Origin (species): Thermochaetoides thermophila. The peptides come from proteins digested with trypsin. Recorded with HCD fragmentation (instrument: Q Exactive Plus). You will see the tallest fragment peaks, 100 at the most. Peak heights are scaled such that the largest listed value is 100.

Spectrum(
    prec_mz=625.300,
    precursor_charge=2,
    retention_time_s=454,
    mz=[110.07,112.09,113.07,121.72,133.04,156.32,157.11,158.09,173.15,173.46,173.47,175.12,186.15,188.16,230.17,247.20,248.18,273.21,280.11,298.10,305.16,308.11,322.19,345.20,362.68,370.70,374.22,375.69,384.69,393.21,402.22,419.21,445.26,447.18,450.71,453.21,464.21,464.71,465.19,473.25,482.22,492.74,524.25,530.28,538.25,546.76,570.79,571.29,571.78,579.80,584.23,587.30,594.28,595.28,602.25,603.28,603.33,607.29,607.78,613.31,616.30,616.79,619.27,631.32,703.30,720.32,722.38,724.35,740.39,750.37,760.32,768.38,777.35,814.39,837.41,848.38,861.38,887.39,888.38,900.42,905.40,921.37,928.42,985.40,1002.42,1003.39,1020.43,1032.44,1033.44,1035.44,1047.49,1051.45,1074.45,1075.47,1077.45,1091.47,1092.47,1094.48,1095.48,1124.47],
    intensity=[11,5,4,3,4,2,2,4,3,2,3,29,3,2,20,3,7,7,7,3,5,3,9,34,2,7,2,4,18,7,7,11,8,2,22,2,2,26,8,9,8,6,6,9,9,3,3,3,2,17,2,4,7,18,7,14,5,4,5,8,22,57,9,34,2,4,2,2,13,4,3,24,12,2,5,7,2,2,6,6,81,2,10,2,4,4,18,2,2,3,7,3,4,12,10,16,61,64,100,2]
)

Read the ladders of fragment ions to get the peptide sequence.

With a charge of 2+, the precursor at m/z 625.300 amounts to 1248.585 Da as a neutral molecule.

We read the y series from the C-terminus, starting from water plus a proton (19.018):
y1 175.12: +156.10 = R
y2 322.19: +147.07 = F
y3 482.22: +160.03 = C(+57.02)
y4 619.27: +137.05 = H
y5 720.32: +101.05 = T
y6 777.35: +57.03 = G
y7 848.38: +71.03 = A
y8 905.40: +57.02 = G
MH+ exceeds the last y ion by 344.19, corresponding to D with the terminal +229.16

With a proton (1.007) as the starting point, the b ladder from the N-terminus reads:
b1 345.20: +344.19 = D with the terminal +229.16
b2 402.22: +57.02 = G
b3 473.25: +71.03 = A
b4 530.28: +57.03 = G
b5 631.32: +101.04 = T
b6 768.38: +137.06 = H
b7 928.42: +160.04 = C(+57.02)
Final b -> MH+ less water: 303.16 = a gap that may be F + R (this step gives no order)

The sequence assigned to this spectrum is (+229.16)-DGAGTHC(+57.02)FR, and its computed mass is 1248.587 Da.

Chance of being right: 0.99
Peak identities: 110.07 imm H; 112.09 imm R-NH3; 133.04 imm C(cam); 157.11 y1-H2O; 158.09 y1-NH3; 175.12 y1; 230.17 whole tag; 280.11 int C(+57.02)F-CO; 298.10 int HC(+57.02); 305.16 y2-NH3; 308.11 int C(+57.02)F; 322.19 y2; 345.20 b1; 374.22 a2; 375.69 b6-H2O++; 384.69 b6++; 402.22 b2; 445.26 a3; 453.21 y8++; 464.21 y3-H2O; 464.71 b7++; 465.19 y3-NH3; 473.25 b3; 482.22 y3; 530.28 b4; 538.25 b8++; 602.25 y4-NH3; 603.33 a5; 613.31 b5-H2O; 616.30 prec-H2O++; 616.79 prec-NH3++; 619.27 y4; 631.32 b5; 703.30 y5-NH3; 720.32 y5; 740.39 a6; 750.37 b6-H2O; 760.32 y6-NH3; 768.38 b6; 777.35 y6; 848.38 y7; 887.39 y8-H2O; 888.38 y8-NH3; 900.42 a7; 905.40 y8; 928.42 b7